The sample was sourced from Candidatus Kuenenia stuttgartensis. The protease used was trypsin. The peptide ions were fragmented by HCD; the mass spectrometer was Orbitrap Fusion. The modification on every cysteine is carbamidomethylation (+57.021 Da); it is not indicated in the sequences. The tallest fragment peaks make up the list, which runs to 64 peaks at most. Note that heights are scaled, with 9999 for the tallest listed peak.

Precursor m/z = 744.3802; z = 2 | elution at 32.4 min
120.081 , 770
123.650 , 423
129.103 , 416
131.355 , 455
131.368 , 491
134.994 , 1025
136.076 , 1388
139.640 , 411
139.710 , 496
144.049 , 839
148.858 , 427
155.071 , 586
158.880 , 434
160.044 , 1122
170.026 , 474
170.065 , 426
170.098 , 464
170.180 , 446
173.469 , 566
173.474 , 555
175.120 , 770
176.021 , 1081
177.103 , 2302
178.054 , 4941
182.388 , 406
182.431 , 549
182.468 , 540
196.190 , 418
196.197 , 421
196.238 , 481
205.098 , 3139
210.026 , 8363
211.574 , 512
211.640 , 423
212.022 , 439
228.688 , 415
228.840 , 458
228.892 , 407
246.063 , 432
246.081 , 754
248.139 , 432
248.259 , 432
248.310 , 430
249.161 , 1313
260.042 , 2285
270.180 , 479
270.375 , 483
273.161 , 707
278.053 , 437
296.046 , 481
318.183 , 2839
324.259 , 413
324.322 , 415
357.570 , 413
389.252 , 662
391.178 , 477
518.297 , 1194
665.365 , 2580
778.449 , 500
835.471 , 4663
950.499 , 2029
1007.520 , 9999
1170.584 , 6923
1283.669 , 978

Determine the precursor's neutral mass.
In daltons, 1486.746, from (m/z − 1.00728) × 2.

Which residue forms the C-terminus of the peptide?
Arginine [R].

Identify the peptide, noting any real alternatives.
GFLYGDGLFETIR
Conf.: 0.99
Also possible: nothing close

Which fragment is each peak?
120.08 -> Imm-F | 136.08 -> Imm-Y | 175.12 -> y1 | 177.10 -> a2 | 205.10 -> b2 | 318.18 -> b3 | 389.25 -> y3 | 518.30 -> y4 | 665.37 -> y5 | 778.45 -> y6 | 835.47 -> y7 | 950.50 -> y8 | 1007.52 -> y9 | 1170.58 -> y10 | 1283.67 -> y11

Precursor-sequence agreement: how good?
The calculated m/z comes out at 744.3801, for an error of +0.1 ppm.